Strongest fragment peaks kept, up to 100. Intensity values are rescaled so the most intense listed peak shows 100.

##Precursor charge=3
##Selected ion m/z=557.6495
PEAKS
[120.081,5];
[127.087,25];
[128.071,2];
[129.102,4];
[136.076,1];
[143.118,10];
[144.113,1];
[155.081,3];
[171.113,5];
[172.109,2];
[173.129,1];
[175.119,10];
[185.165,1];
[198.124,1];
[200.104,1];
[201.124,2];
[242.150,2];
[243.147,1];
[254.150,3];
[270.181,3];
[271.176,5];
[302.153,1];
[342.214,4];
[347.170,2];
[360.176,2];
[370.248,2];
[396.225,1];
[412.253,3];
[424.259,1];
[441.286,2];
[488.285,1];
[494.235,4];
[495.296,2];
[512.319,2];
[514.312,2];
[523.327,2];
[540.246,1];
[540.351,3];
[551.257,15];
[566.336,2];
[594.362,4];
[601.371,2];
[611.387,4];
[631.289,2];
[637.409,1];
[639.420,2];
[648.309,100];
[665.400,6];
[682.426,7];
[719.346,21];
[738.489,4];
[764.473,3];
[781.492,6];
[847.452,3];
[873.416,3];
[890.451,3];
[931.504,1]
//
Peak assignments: 270.181 b2; 512.319 b4; 611.387 b5; 495.296 b4-NH3; 594.362 b5-NH3; 129.102 a1
Putative peptide: [Carbamyl]-LINKVTLDATDPISK
Estimated probability: 20%
Lower-ranked matches: AVAKALGLKC[Carbamidomethyl]VEQQR (prob. 15%); LINK[Carbamyl]VTLDATDPISK (prob. 10%)
Precursor neutral mass: 1669.927 Da

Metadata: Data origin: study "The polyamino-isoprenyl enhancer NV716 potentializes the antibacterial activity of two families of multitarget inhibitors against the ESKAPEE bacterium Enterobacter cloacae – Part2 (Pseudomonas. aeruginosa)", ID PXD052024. Species of origin: Pseudomonas aeruginosa BWHPSA046. Sample details: strain: PAO1; material: total cell lysate; extract: streptavidin enrichment of desthiobiotin-clicked proteins. Protease: trypsin. MS used: Q Exactive Plus. The peak lists were processed by MaxQuant, which moves fragments of known charge to their 1+ m/z.